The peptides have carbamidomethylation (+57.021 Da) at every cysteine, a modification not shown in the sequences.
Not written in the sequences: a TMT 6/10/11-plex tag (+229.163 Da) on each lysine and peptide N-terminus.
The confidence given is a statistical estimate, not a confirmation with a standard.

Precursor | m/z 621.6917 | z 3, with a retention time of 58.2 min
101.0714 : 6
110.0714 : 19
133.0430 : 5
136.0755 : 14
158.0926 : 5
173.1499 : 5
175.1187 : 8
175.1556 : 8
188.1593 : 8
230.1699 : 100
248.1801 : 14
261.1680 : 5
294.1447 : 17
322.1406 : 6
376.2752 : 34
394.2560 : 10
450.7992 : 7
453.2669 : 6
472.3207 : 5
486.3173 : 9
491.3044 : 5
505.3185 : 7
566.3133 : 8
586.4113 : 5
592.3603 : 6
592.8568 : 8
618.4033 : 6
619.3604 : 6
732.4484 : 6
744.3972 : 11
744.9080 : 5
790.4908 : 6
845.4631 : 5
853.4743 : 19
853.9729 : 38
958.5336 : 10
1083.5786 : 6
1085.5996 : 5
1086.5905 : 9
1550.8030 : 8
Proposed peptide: GTCKPELQDK, 0.99
Formula: C72[13C]12H142N17[15N]3O24S
Calculated mass: 1862.0540 Da
Backbone bonds with an ion: 5 of 9
Source protein: Fc gamma binding protein (FCGBP, A0A3Q2I7S8)
Species: Equus caballus
Peptide ends: one end was not made by the enzyme
Order taken from the database: G1-K4, P5-E6
Assigned peaks:
mz,ion
101.0714,imm. Q
133.0430,imm. C(cam)
230.1699,tag ion
376.2752,y1
453.2669,b4^2+
491.3044,y2
566.3133,b6^2+
619.3604,y3
732.4484,y4
744.3972,b9^2+
958.5336,y6

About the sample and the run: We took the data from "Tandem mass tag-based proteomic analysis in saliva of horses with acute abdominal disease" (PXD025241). Taxon: Equus caballus. Digest: trypsin. For these measurements the instrument was Q Exactive Plus.